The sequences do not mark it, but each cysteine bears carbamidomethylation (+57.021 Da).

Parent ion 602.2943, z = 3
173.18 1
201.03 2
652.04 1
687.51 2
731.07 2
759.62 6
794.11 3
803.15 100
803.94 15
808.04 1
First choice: TVSGSANNLLADRDEDK, 0.90
Molecular formula: C72H121N23O31 | Matched intensity: 86% | Backbone bonds with an ion: 4 of 16 | Measured neutral mass: 1803.861 Da | Order not fixed by the main ion series: T1-V2, A6-K17
Peaks accounted for: 687.51 -> y12++, 731.07 -> y13++ +S, 759.62 -> y14++ +G, 803.15 -> y15++ +S, 201.03 -> b2 +TV, 794.11 -> y15-H2O++

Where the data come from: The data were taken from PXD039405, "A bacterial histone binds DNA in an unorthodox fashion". Experimental condition: organism: Bdellovibrio bacteriovorus; material: cells; extract: sucrose gradient top fraction (soluble cytosolic proteins); method: LTQ Orbitrap Velos, CID, 120 min stepped gradient. The peptides come from proteins digested with trypsin. Fragmentation: CID. Low-resolution MS/MS; allow 0.5 m/z on fragment masses.